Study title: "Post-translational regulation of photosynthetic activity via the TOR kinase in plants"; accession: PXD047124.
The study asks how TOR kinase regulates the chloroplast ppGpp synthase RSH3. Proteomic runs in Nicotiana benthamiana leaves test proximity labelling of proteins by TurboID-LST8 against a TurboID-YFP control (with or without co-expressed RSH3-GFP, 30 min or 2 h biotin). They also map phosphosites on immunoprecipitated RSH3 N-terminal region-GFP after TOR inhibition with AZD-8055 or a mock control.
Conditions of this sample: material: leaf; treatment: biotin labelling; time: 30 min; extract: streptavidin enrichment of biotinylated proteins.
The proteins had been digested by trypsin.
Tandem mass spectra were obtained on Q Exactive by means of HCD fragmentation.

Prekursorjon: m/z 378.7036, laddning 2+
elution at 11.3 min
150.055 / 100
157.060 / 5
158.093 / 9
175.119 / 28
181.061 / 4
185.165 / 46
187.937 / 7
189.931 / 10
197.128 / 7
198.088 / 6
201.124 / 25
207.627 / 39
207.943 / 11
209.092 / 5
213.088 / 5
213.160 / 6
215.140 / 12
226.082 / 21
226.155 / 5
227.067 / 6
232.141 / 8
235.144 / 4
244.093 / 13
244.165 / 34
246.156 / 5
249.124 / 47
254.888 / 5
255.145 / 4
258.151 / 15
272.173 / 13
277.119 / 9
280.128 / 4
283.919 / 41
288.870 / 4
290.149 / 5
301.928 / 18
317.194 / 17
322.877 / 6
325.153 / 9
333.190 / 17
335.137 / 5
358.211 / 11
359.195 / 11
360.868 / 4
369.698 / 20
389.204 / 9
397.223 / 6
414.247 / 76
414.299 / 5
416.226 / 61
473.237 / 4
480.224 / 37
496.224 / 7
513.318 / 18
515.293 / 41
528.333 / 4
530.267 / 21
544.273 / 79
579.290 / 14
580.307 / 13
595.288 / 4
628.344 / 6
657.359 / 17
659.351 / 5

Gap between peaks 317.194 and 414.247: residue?
Taking the difference yields 97.053, in agreement with proline (P), residue mass 97.053.

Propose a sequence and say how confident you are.
1. QDVPAAR - 0.99

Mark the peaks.
- 158.093: y1-NH3+
- 175.119: y1+
- 207.627: y4++
- 226.082: b2-H2O+
- 227.067: b2-NH3+
- 244.093: b2+
- 246.156: y2+
- 317.194: y3+
- 325.153: b3-H2O+
- 369.698: parent-H2O++
- 397.223: y4-NH3+
- 414.247: y4+
- 513.318: y5+
- 628.344: y6+

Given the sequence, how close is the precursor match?
The computed m/z is 378.7036; the error is therefore +0.1 ppm.

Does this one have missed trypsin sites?
There are none.